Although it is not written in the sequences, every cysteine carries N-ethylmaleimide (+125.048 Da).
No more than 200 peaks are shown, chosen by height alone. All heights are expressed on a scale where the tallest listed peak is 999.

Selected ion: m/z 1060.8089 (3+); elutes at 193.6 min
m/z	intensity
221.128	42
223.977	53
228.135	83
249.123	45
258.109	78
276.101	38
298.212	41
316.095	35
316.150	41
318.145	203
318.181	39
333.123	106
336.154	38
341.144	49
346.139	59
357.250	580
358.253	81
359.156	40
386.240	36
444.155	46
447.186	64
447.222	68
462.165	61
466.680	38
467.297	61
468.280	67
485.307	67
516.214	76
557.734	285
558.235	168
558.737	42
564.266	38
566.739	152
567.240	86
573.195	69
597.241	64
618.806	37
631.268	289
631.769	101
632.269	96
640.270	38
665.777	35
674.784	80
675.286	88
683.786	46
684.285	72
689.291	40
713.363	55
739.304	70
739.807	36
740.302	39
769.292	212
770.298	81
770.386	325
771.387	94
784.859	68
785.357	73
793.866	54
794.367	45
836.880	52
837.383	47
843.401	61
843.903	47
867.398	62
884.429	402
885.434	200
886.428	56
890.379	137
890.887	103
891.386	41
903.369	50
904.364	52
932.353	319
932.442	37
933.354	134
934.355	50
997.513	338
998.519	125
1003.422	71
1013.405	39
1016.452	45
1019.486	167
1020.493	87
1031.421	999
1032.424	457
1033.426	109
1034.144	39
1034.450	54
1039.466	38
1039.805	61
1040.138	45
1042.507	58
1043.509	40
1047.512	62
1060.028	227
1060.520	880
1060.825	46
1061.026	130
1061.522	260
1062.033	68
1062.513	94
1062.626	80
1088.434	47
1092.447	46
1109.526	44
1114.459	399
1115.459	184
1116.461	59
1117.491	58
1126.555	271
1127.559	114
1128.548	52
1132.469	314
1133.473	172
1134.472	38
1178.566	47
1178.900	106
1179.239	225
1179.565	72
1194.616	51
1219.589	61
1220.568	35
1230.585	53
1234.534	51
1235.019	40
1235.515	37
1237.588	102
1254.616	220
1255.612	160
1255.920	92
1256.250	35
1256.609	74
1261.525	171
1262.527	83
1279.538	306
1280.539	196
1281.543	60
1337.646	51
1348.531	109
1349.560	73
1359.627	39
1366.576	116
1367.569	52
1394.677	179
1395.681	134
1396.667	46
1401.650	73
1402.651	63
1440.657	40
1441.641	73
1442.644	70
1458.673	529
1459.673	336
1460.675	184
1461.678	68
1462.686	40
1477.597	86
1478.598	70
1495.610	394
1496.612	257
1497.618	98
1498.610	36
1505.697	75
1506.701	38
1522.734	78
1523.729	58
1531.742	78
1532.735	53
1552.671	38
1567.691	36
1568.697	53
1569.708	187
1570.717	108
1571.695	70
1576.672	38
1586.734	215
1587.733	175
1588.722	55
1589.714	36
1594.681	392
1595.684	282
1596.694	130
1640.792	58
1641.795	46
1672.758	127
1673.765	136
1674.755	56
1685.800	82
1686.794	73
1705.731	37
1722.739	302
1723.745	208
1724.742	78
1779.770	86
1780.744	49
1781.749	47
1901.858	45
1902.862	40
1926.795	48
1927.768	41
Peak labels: -
Possible identities: unknown
Measured neutral mass: 3179.405 Da

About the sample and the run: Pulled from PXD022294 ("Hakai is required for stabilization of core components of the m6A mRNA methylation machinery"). Organism(s): Drosophila melanogaster. Sample conditions: strain: S2R+; material: cells; genotype: control knockdown (lacZ dsRNA). Digestion of the proteins employed trypsin. Mass spectrometer Q Exactive Plus, fragmentation HCD.